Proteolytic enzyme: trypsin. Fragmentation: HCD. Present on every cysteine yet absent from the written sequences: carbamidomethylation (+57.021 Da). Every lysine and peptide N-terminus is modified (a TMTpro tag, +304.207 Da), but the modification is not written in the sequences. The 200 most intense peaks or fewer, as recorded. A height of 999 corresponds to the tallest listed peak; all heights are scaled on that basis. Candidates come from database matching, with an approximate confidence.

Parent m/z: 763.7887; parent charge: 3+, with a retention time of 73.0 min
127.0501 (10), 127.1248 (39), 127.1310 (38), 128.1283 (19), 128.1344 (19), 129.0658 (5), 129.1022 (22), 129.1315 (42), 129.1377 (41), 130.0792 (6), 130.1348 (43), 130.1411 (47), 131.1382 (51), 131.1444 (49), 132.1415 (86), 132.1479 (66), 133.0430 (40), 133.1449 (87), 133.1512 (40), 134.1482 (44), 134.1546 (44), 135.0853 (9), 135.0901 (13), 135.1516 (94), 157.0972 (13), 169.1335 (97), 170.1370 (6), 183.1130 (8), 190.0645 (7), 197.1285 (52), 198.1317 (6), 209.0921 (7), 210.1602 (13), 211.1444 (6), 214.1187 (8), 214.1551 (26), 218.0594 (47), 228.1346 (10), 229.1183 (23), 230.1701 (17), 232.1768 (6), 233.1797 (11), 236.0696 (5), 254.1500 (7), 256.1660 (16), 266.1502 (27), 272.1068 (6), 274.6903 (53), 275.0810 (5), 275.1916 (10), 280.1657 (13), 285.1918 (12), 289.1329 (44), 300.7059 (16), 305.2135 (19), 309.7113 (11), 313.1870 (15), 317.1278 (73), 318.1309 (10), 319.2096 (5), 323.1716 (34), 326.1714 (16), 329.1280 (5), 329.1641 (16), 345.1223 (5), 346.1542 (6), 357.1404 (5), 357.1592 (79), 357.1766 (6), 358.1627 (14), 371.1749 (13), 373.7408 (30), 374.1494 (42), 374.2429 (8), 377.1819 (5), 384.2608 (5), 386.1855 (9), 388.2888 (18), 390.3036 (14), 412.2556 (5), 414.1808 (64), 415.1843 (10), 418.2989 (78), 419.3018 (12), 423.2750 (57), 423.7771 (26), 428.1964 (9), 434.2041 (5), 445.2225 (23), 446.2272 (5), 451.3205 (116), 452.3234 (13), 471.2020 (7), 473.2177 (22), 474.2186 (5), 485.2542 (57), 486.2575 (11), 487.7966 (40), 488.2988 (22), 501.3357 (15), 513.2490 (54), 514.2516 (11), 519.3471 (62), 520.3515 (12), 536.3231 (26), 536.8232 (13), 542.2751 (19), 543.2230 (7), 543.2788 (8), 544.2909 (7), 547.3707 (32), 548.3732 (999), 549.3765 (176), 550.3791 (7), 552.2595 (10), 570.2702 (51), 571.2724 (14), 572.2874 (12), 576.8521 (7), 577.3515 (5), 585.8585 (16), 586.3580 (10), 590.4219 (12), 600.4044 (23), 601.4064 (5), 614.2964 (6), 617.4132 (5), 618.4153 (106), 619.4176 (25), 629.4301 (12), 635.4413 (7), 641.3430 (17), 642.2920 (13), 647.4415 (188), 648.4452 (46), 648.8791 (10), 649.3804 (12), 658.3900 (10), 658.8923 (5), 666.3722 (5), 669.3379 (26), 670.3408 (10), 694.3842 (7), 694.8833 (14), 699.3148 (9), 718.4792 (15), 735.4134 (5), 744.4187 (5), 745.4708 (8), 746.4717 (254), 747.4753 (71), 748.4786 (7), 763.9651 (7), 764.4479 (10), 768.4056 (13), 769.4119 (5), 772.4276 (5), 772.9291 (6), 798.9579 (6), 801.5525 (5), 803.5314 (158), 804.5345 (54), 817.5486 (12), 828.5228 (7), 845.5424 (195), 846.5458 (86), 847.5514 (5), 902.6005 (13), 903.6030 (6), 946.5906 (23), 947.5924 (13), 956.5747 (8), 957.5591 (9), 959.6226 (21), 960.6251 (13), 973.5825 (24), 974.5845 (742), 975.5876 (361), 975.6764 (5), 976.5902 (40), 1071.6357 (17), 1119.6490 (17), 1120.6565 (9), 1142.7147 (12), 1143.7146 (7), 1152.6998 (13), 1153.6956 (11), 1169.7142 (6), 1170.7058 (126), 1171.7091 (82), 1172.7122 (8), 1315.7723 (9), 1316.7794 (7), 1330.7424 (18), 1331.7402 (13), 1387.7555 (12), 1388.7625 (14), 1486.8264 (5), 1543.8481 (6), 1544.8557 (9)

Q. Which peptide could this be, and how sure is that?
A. ITVQVEPVCGVGVVPK (secure)

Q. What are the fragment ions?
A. 127.12 [reporter] | 127.13 [reporter] | 128.13 [reporter] | 128.13 [reporter] | 129.10 [int GV-CO] | 129.13 [reporter] | 129.14 [reporter] | 130.13 [reporter] | 130.14 [reporter] | 131.14 [reporter] | 131.14 [reporter] | 132.14 [reporter] | 132.15 [reporter] | 133.04 [imm. C(cam)] | 133.14 [reporter] | 133.15 [reporter] | 134.15 [reporter] | 134.15 [reporter] | 135.15 [reporter] | 157.10 [int GV] | 169.13 [int PV-CO] | 170.14 [int PV-CO M+1] | 190.06 [int CG-CO] | 197.13 [int PV] | 198.13 [int PV M+1] | 214.12 [int GVG] | 218.06 [int CG] | 228.13 [int VQ] | 229.12 [int VE] | 256.17 [int VGV] | 274.69 [y2++] | 275.19 [y2++ M+1] | 305.21 [cleaved tag] | 313.19 [int GVGV] | 317.13 [int VCG] | 318.13 [int VCG M+1] | 326.17 [int VEP] | 357.16 [int PVC] | 357.18 [int QVE] | 358.16 [int PVC M+1] | 374.15 [int CGVG] | 390.30 [a1] | 414.18 [int PVCG] | 415.18 [int PVCG M+1] | 418.30 [b1] | 419.30 [b1 M+1] | 451.32 [y1] | 452.32 [y1 M+1] | 501.34 [b2-H2O] | 513.25 [int PVCGV] | 514.25 [int PVCGV M+1] | 519.35 [b2] | 520.35 [b2 M+1] | 548.37 [y2] | 549.38 [y2 M+1] | 550.38 [y2 M+2] | 570.27 [int PVCGVG] | 571.27 [int PVCGVG M+1] | 590.42 [a3] | 600.40 [b3-H2O] | 601.41 [b3-H2O M+1] | 618.42 [b3] | 619.42 [b3 M+1] | 629.43 [y3-H2O] | 647.44 [y3] | 648.45 [y3 M+1] | 658.39 [y10++] | 658.89 [y10++ M+1] | 718.48 [a4] | 746.47 [b4] | 747.48 [b4 M+1] | 748.48 [b4 M+2] | 803.53 [y5] | 804.53 [y5 M+1] | 817.55 [a5] | 828.52 [b5-NH3] | 845.54 [b5] | 846.55 [b5 M+1] | 847.55 [b5 M+2] | 902.60 [y6] | 903.60 [y6 M+1] | 946.59 [a6] | 947.59 [a6 M+1] | 956.57 [b6-H2O] | 957.56 [b6-NH3] | 959.62 [y7] | 960.63 [y7 M+1] | 974.58 [b6] | 975.59 [b6 M+1] | 976.59 [b6 M+2] | 1071.64 [b7] | 1119.65 [y8] | 1120.66 [y8 M+1] | 1142.71 [a8] | 1143.71 [a8 M+1] | 1152.70 [b8-H2O] | 1153.70 [b8-H2O M+1] | 1170.71 [b8] | 1171.71 [b8 M+1] | 1172.71 [b8 M+2] | 1315.77 [y10] | 1316.78 [y10 M+1] | 1330.74 [b9] | 1331.74 [b9 M+1] | 1387.76 [b10] | 1388.76 [b10 M+1] | 1486.83 [b11] | 1543.85 [b12] | 1544.86 [b12 M+1]

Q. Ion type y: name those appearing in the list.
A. y1, y2, y3, y5, y6, y7, y8 and y10.